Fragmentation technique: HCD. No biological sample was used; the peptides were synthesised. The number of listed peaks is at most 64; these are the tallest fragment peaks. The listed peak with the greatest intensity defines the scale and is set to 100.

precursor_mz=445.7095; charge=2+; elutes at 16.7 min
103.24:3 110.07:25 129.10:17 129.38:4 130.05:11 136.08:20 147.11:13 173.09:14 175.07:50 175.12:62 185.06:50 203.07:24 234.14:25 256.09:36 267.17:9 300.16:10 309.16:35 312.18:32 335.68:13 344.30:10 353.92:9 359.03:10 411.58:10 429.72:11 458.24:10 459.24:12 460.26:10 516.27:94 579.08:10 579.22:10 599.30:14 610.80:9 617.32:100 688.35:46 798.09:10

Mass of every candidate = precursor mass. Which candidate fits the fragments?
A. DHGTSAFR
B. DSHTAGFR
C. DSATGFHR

C. For the b and y ions, the match counts are 1 for A, 3 for B and 8 for C.

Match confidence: very strong
Peak identities: 617.32 y5, 516.27 y4, 175.12 y1, 175.07 a2, 185.06 b2-18, 688.35 y6, 256.09 b3-18, 309.16 y5^2, 312.18 y2, 110.07 imm(H), 203.07 b2, 599.30 y5-18, 173.09 AT internal, 335.68 y6-18^2, 459.24 y3, 300.16 y5-18^2